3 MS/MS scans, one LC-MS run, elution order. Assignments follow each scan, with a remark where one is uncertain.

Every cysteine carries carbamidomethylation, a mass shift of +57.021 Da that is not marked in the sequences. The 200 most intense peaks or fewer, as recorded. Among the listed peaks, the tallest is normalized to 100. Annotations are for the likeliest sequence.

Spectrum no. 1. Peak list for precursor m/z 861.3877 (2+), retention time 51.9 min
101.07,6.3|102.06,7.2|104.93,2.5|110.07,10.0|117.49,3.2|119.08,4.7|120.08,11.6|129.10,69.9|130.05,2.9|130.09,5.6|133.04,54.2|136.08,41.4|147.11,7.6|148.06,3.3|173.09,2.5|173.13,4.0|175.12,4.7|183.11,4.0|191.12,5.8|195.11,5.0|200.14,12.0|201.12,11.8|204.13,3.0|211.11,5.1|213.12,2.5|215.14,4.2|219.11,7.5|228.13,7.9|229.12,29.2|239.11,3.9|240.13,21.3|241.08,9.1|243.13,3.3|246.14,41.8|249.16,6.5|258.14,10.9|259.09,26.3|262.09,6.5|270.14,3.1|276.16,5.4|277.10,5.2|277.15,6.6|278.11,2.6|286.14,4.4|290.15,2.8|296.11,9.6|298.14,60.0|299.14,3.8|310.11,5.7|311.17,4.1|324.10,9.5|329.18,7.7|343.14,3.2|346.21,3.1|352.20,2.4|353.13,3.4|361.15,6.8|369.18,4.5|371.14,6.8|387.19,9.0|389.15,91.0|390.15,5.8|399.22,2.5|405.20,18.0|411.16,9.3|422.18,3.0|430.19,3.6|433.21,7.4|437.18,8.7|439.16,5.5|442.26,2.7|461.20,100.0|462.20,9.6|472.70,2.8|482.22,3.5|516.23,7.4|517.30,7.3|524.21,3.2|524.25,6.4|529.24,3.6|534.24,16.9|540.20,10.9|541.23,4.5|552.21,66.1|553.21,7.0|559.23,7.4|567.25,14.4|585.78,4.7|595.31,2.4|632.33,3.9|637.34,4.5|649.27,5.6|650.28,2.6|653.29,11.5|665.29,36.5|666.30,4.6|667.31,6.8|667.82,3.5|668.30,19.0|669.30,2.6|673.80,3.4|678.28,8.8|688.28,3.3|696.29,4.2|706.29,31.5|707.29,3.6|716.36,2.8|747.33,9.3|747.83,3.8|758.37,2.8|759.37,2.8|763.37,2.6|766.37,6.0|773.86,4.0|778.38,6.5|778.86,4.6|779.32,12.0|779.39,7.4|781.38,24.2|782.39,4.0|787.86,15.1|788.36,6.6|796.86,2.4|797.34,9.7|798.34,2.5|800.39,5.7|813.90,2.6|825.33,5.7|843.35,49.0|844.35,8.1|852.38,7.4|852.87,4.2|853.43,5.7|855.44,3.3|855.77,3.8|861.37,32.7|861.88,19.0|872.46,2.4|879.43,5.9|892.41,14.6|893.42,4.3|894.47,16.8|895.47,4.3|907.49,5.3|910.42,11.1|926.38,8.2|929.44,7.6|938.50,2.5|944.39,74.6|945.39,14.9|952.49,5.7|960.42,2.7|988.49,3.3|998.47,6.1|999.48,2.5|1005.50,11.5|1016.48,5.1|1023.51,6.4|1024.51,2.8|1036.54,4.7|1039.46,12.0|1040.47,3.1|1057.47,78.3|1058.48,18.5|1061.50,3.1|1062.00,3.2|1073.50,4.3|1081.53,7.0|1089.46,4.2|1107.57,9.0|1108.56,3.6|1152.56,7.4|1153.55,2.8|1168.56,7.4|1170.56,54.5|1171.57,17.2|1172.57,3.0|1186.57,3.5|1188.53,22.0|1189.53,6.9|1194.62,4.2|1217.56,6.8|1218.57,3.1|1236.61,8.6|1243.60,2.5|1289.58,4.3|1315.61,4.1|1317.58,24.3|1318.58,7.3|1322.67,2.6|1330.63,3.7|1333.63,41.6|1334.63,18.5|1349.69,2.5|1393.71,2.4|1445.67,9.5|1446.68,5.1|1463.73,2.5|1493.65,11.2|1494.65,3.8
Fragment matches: y1 at 148.06, y2 at 277.10, y3 at 405.20, y4 at 534.24, y5 at 649.27, y6 at 706.29, y7 at 843.35, y7++ at 422.18, y8 at 944.39, y8++ at 472.70, y9 at 1057.47, y9++ at 529.24, y10 at 1170.56, y10++ at 585.78, y11 at 1333.63, y11++ at 667.31, y12 at 1493.65, y12++ at 747.33, b2 at 229.12, b3 at 389.15, b4 at 552.21, b5 at 665.29, b6 at 778.38, b7 at 879.43, b8 at 1016.48, b9 at 1073.50, b10 at 1188.53, b11 at 1317.58, b12 at 1445.67, b13++ at 787.86, y1-H2O at 130.05, y2-H2O at 259.09, y3-H2O at 387.19, y4-H2O at 516.23, y6-H2O at 688.28, y7-H2O at 825.33, y8-H2O at 926.38, y9-H2O at 1039.46, y10-H2O at 1152.56, y11-H2O at 1315.61, b2-H2O at 211.11, b3-H2O at 371.14, b8-H2O at 998.47, b11-H2O++ at 650.28, b13-H2O++ at 778.86, a2 at 201.12, a3 at 361.15, a4 at 524.21, a8 at 988.49, a11 at 1289.58, precursor-H2O++ at 852.38, int IT at 215.14, int TH at 239.11, int EK-H2O at 240.13, int YI-CO at 249.16, int EK at 258.14, int YI at 277.15, int CY-CO at 296.11, int HGD at 310.11, int CY at 324.10, int ITH at 352.20, int THGD at 411.16, int GDEK at 430.19, int LCY at 437.18, int HGDE at 439.16, immonium E at 102.06, immonium H at 110.07, immonium C(cam) at 133.04, immonium Y at 136.08, b3 isotope at 390.15, b4 isotope at 553.21, b5 isotope at 666.30, y11++ isotope at 667.82, y6 isotope at 707.29, y12++ isotope at 747.83, b13++ isotope at 788.36, y7 isotope at 844.35, precursor-H2O++ isotope at 852.87, y8 isotope at 945.39, b8-H2O isotope at 999.48, y9-H2O isotope at 1040.47, y9 isotope at 1058.48, y10 isotope at 1171.57, y10 2nd isotope at 1172.57, b10 isotope at 1189.53, b11 isotope at 1318.58, y11 isotope at 1334.63, b12 isotope at 1446.68, y12 isotope at 1494.65
Best hit: [+27.9949]-SLCYIITHGDEKEE
Conf.: favoured
Close rivals: S[+27.9949]LCYIITHGDEKEE (outside chance)
The fragments leave the site open.
From protein: Myosin regulatory light chain 2, atrial isoform (MYL7, Q01449)

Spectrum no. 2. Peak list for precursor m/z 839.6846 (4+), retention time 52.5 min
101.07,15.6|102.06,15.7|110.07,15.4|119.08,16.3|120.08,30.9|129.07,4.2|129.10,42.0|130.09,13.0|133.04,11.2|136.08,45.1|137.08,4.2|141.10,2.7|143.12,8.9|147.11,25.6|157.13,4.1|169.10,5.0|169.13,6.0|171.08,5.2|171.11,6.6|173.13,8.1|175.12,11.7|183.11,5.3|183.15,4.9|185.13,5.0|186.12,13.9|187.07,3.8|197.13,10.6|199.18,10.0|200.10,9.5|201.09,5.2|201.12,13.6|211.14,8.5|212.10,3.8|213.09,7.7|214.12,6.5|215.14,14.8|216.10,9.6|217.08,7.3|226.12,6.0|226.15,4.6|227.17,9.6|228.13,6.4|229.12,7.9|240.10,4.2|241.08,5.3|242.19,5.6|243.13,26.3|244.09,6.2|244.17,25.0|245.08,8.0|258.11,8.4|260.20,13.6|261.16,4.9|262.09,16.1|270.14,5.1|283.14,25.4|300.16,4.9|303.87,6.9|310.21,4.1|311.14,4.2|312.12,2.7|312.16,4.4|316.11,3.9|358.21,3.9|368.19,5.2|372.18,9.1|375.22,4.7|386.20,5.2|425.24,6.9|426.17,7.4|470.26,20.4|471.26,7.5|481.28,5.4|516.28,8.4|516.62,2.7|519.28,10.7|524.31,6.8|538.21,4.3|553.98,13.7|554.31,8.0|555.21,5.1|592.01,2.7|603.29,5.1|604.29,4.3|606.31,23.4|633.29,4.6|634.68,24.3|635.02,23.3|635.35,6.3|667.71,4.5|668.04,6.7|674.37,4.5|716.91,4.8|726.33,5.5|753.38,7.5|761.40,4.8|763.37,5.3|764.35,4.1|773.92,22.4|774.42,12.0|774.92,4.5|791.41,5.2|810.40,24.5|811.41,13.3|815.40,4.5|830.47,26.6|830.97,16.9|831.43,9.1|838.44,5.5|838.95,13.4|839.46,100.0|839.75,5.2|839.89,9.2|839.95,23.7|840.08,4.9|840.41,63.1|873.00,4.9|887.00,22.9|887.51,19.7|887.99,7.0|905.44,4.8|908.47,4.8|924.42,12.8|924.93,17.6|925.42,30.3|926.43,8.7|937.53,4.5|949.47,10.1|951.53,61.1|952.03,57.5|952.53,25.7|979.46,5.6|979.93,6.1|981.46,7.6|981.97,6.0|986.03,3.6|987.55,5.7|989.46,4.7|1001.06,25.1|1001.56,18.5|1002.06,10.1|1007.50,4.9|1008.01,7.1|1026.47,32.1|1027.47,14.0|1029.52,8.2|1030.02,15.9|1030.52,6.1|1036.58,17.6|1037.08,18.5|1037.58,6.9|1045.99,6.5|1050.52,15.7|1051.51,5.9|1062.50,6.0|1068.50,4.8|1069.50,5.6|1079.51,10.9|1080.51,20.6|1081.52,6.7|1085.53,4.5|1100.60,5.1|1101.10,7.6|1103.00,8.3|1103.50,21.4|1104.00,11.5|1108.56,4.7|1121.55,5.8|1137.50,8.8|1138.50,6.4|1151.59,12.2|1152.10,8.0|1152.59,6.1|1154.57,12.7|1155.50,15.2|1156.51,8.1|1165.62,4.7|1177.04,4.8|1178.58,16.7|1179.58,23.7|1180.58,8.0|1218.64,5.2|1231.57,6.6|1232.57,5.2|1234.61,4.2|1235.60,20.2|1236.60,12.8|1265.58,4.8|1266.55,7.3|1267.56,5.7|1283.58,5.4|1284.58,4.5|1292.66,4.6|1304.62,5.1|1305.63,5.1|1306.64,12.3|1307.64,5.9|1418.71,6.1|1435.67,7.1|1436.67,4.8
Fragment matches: y1 at 147.11, y2 at 260.20, y3 at 375.22, y5 at 519.28, y6 at 606.31, y7 at 753.38, y8 at 810.40, y9 at 925.42, y10 at 1026.47, y12 at 1283.58, b2 at 227.17, b13++ at 773.92, b13+++ at 516.28, b14++ at 830.47, b14+++ at 553.98, b15++ at 887.00, b16++ at 951.53, b16+++ at 634.68, b17++ at 1001.06, b17+++ at 667.71, b18++ at 1036.58, b19++ at 1100.60, y1-H2O at 129.10, y1-NH3 at 130.09, y2-H2O at 242.19, y11-H2O at 1137.50, y12-NH3 at 1266.55, y12-H2O++ at 633.29, y14-H2O at 1435.67, b23-H2O++ at 1292.66, a2 at 199.18, int EVA at 300.16, immonium Q at 101.07, immonium E at 102.06, immonium H at 110.07, immonium F at 120.08, b13+++ isotope at 516.62, b14+++ isotope at 554.31, b16+++ isotope at 635.02, b16+++ 2nd isotope at 635.35, b17+++ isotope at 668.04, b13++ isotope at 774.42, b13++ 2nd isotope at 774.92, y8 isotope at 811.41, b14++ isotope at 830.97, b15++ isotope at 887.51, y9 isotope at 926.43, b16++ isotope at 952.03, b16++ 2nd isotope at 952.53, b17++ isotope at 1001.56, b17++ 2nd isotope at 1002.06, y10 isotope at 1027.47, b18++ isotope at 1037.08, b18++ 2nd isotope at 1037.58, b19++ isotope at 1101.10, y11-H2O isotope at 1138.50, y12-NH3 isotope at 1267.56, y12 isotope at 1284.58, y14-H2O isotope at 1436.67
Best hit: LILKNENVDRHVDLLEVAQETDGFSGSDLK picked at isotope +1
Conf.: secure
From protein: Outer mitochondrial transmembrane helix translocase (ATAD1, Q8NBU5)

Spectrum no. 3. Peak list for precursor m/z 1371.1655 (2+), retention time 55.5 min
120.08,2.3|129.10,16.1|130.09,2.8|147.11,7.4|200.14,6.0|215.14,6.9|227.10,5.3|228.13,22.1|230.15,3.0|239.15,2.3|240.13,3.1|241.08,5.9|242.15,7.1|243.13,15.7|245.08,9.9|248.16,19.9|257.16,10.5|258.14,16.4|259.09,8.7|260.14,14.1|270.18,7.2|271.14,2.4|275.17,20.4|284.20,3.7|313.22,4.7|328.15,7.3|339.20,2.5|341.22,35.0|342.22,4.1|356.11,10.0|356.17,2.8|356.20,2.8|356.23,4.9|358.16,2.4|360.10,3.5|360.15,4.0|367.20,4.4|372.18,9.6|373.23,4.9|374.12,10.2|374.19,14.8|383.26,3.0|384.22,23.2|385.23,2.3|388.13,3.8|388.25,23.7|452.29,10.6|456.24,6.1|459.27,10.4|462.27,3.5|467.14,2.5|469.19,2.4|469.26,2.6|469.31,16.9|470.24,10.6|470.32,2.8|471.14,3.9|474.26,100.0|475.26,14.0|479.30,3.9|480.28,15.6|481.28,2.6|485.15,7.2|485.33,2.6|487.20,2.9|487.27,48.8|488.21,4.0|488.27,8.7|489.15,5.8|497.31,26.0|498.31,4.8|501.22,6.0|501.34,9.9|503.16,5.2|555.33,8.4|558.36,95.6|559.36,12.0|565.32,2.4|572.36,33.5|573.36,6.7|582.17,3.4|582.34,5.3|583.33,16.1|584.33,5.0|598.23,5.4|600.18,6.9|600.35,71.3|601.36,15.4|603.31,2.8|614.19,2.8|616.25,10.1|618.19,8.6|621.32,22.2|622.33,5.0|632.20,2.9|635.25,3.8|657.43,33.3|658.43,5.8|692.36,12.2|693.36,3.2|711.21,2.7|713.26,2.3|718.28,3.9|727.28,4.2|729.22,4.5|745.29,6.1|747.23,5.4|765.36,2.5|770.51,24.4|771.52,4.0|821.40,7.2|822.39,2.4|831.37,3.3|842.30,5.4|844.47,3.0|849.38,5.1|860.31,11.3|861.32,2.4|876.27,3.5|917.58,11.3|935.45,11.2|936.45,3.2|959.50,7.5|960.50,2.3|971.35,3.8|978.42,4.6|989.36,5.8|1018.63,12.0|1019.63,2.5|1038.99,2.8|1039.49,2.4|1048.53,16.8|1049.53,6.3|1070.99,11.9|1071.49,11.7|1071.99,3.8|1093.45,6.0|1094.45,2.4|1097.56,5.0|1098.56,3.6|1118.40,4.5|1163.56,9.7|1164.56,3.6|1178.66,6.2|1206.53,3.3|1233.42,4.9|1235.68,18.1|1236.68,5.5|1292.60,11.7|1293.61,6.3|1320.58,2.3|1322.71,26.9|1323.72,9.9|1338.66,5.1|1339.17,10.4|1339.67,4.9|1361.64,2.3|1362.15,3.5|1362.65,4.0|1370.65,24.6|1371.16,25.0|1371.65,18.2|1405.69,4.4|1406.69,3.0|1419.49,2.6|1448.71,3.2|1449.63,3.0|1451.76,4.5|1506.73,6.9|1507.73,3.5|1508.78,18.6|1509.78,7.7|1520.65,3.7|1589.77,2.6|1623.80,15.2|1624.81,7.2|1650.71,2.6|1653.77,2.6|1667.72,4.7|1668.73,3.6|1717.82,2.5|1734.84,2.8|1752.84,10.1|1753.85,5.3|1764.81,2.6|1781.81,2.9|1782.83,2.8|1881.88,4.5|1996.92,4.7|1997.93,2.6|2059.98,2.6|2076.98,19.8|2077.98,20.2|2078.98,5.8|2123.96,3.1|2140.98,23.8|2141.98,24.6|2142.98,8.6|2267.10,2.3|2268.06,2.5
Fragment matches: y1 at 147.11, y2 at 248.16, y4 at 474.26, y5 at 621.32, y6 at 692.36, y7 at 821.40, y8 at 935.45, y9 at 1048.53, y10 at 1163.56, y11 at 1292.60, y12 at 1405.69, y13 at 1506.73, y14 at 1653.77, y15 at 1781.81, y18 at 2140.98, y18++ at 1070.99, b2 at 260.14, b3 at 374.19, b4 at 487.27, b5 at 600.35, b7 at 844.47, b8 at 959.50, b12 at 1448.71, y1-H2O at 129.10, y1-NH3 at 130.09, y2-H2O at 230.15, y4-H2O at 456.24, y5-H2O at 603.31, y14-CH4SO at 1589.77, y15-CH4SO at 1717.82, y15-NH3 at 1764.81, y18-CH4SO at 2076.98, y18-NH3 at 2123.96, y18-CH4SO++ at 1038.99, b3-H2O at 356.17, b4-H2O at 469.26, b4-NH3 at 470.24, b5-H2O at 582.34, b5-NH3 at 583.33, a4 at 459.27, a5 at 572.36, precursor-CH4SO++ at 1338.66, int PET at 328.15, int NLI at 341.22, int KNL at 356.23, int IED at 358.16, int PFD at 360.15, int KNLI at 469.31, int PFDQ at 488.21, int PFDQM[+15.9949] at 635.25, immonium F at 120.08, int NLI isotope at 342.22, int KNLI isotope at 470.32, y4 isotope at 475.26, b4 isotope at 488.27, a5 isotope at 573.36, b5-NH3 isotope at 584.33, b5 isotope at 601.36, y5 isotope at 622.33, y6 isotope at 693.36, y8 isotope at 936.45, b8 isotope at 960.50, y9 isotope at 1049.53, y18++ isotope at 1071.49, y18++ 2nd isotope at 1071.99, y10 isotope at 1164.56, y11 isotope at 1293.61, precursor-CH4SO++ isotope at 1339.17, precursor-CH4SO++ 2nd isotope at 1339.67, y12 isotope at 1406.69, y13 isotope at 1507.73, y15 isotope at 1782.83, y18-CH4SO isotope at 2077.98, y18-CH4SO 2nd isotope at 2078.98, y18 isotope at 2141.98, y18 2nd isotope at 2142.98
Best hit: MKNLIPFDQM[+15.9949]TIEDLNEAFPETK picked at isotope +1
Conf.: secure
From protein: ATP synthase peripheral stalk subunit d, mitochondrial (ATP5PD, O75947)

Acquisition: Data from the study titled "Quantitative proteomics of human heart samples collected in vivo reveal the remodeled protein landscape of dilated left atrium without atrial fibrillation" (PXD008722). The sample under study is from Homo sapiens. Sample details: material: right atrium biopsy; clinical group: mitral valve regurgitation; fraction: 3. The digestion used trypsin. The mass spectrometer used was Q Exactive, with HCD as the fragmentation method.